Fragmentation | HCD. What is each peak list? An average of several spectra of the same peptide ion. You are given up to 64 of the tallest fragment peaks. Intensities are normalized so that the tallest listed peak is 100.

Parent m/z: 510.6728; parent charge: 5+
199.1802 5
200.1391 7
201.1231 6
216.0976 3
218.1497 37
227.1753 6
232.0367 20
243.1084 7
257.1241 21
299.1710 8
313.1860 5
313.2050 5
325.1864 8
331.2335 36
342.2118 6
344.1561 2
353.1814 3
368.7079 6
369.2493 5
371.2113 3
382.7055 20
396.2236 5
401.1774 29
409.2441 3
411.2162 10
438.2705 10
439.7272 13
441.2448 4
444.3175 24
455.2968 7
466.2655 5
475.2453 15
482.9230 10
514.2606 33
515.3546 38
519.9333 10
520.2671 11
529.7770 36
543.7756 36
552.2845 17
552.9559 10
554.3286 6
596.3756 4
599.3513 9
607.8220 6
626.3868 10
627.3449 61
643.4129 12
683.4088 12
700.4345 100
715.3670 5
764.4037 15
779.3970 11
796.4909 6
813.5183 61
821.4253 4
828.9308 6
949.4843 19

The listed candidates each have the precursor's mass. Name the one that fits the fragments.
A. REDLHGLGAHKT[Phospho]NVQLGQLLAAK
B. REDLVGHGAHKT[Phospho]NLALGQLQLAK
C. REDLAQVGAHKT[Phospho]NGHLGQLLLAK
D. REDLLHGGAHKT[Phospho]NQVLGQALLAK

(D)
In terms of matched b and y ions, the counts are 14 for A, 6 for B, 5 for C and 19 for D.

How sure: 99%
Interpreted peaks:
199.1802,internal LL-CO
200.1391,y2-H2O
201.1231,y2-NH3
218.1497,y2
227.1753,internal LL
243.1084,internal NQ
257.1241,internal GQA
299.1710,internal LGQ
313.1860,internal QAL
331.2335,y3
369.2493,internal ALLA
382.7055,b6^2
401.1774,b3
411.2162,b7^2
439.7272,b8^2
444.3175,y4
475.2453,b9^2
514.2606,b4
515.3546,y5
543.7756,b10^2
599.3513,a5
607.8220,b11^2
626.3868,y6-NH3
627.3449,b5
643.4129,y6
683.4088,y7-NH3
700.4345,y7
764.4037,b6
796.4909,y8-NH3
813.5183,y8
821.4253,b7
949.4843,b9